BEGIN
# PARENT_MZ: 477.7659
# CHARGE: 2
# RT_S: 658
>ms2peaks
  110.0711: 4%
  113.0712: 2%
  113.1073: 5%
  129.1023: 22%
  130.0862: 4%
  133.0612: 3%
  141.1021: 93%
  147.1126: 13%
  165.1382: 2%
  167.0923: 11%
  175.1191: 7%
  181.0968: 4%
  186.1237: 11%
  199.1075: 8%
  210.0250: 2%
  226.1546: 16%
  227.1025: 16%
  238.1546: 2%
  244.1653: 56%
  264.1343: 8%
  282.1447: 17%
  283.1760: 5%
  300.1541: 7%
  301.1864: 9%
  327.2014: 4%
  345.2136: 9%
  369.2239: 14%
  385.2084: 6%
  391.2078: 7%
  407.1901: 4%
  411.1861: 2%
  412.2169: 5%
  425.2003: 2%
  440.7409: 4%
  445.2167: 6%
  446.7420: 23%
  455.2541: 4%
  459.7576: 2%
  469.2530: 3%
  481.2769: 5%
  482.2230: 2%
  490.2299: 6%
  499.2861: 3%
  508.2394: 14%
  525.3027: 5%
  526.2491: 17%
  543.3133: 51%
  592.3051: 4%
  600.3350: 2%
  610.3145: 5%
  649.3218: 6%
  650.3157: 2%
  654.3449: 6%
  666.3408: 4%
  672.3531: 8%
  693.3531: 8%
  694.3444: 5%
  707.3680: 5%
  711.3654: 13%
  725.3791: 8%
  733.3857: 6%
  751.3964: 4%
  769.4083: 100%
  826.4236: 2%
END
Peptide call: [Carbamidomethyl]-KPEPTTPK
Confidence in the match: high, 85%
Competing matches: none of these - very low, 15%
Modified residues: carbamidomethylation on the N-terminus
Elemental formula: C42H71N11O14
Theoretical neutral mass: 953.5182 Da
Precursor mass error: -1.0 ppm
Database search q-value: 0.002
Neutral mass: 953.517 Da
Identified fragments: [(129.1023, "y1-H2O"), (130.0862, "y1-NH3"), (147.1126, "y1"), (181.0968, "int PT-H2O"), (186.1237, "b1"), (199.1075, "int PT"), (226.1546, "y2-H2O"), (227.1025, "int PE"), (244.1653, "y2"), (282.1447, "int PTT-H2O"), (283.1760, "b2"), (300.1541, "int PTT"), (327.2014, "y3-H2O"), (345.2136, "y3"), (385.2084, "y7 2+"), (412.2169, "b3"), (425.2003, "int PEPT"), (469.2530, "parent-NH3 2+"), (525.3027, "y5-H2O"), (526.2491, "int PEPTT"), (543.3133, "y5"), (592.3051, "b5-H2O"), (610.3145, "b5"), (654.3449, "y6-H2O"), (672.3531, "y6"), (693.3531, "b6-H2O"), (694.3444, "b6-NH3"), (711.3654, "b6"), (751.3964, "y7-H2O"), (769.4083, "y7")]

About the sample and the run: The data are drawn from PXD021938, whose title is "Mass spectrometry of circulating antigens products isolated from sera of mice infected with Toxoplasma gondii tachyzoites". Sample conditions: organism: Mus musculus infected with Toxoplasma gondii; material: serum; treatment: infection with T. gondii RH tachyzoites; time: 60 h post-infection; extract: immunoprecipitation with anti-ESA mouse serum, SDS-PAGE. For digestion, trypsin was used. For these measurements the instrument was Q Exactive HF.